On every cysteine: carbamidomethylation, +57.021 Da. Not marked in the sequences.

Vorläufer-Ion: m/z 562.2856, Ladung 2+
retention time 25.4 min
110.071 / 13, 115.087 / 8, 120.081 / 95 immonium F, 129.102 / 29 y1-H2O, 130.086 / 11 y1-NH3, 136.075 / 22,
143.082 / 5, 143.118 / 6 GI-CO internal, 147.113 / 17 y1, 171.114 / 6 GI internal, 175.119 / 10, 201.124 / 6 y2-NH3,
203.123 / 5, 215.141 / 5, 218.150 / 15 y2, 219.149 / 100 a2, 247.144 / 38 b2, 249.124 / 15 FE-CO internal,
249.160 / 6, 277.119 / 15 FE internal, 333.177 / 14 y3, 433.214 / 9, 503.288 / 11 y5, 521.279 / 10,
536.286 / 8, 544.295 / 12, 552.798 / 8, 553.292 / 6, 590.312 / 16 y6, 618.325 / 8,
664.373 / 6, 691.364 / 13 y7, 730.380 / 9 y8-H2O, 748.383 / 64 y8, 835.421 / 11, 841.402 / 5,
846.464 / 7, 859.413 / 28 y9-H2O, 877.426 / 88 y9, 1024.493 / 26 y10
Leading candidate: VFEGTSGIDAK
Match confidence: 0.99
Also possible: none
Formula: C49H78N12O18
Mass error: +0.8 ppm
Cleavages seen: 9 of 10
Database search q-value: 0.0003
Order not shown by the fragments: G7-I8

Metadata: The study covers Homo sapiens and Mus musculus. Sample conditions: strain: C57BL/6; material: cerebellum; genotype: Sacs knockout; extract: whole tissue lysate (8 M urea); method: Orbitrap Exploris 480. Digestion: trypsin. Frag. method: HCD.